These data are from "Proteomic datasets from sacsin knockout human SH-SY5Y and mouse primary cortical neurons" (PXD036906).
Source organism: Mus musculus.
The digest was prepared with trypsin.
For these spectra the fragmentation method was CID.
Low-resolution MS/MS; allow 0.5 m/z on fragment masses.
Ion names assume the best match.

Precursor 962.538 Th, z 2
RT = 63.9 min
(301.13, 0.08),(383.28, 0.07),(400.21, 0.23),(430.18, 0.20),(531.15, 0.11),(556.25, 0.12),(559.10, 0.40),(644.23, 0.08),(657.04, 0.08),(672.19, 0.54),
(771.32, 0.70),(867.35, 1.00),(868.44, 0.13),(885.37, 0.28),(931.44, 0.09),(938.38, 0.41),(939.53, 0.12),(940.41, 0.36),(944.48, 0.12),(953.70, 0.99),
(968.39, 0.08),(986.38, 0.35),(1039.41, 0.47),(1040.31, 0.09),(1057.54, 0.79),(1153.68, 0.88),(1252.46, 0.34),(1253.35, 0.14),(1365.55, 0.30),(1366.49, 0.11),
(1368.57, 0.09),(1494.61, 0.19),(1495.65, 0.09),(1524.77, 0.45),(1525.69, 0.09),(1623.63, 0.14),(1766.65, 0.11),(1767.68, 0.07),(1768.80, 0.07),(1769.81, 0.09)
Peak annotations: 400.21: y3 | 556.25: y5 | 657.04: y6 | 867.35: y8 | 938.38: y9 | 1039.41: y10 | 1153.68: y11 | 1252.46: y12 | 1365.55: y13 | 1494.61: y14 | 1623.63: y15 | 301.13: b1 | 430.18: b2 | 559.10: b3 | 672.19: b4 | 771.32: b5 | 885.37: b6 | 986.38: b7 | 1057.54: b8 | 1368.57: b11 | 1524.77: b13 | 383.28: y3-NH3 | 968.39: b7-H2O | 531.15: a3 | 644.23: a4 | 953.70: precursor-H2O^2 | 939.53: y9 M+1 | 1040.31: y10 M+1 | 1253.35: y12 M+1 | 1366.49: y13 M+1 | 1495.65: y14 M+1 | 1525.69: b13 M+1
Assignment: [+229.1629]-AEELVNTAPLTGVPQR
Match confidence: confident
Close rivals: n/a
Modifications: a TMT 6/10/11-plex tag on the N-terminus; Formula: C81[13C]4H143N22[15N]O27; Calculated mass: 1923.0628 Da; Intensity explained: 91%; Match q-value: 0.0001; Source protein: Transmembrane protein 132A (Tmem132a, Q922P8); Organism: Mus musculus